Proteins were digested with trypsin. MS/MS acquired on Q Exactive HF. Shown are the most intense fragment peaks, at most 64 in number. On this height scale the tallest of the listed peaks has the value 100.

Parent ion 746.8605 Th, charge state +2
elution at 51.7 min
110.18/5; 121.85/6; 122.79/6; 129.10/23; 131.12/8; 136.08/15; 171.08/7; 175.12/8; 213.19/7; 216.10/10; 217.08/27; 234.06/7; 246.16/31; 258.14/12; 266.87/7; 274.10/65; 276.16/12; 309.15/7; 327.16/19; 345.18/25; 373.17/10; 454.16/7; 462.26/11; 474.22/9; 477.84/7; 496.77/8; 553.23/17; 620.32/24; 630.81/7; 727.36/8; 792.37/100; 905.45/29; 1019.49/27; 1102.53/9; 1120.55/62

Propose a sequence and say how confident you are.
TDGVTNIGDGTSVEK, 0.99

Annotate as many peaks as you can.
mz,ion
792.37,y8
274.10,b3
1120.55,y11
905.45,y9
217.08,b2
1019.49,y10
345.18,a4
620.32,y6
129.10,y1-H2O
258.14,y2-H2O
276.16,y2
462.26,y4
216.10,int. TN
373.17,b4
1102.53,y11-H2O
474.22,b5

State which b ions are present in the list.
b2, b3, b4 and b5.

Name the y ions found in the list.
y2, y4, y6, y8, y9, y10 and y11.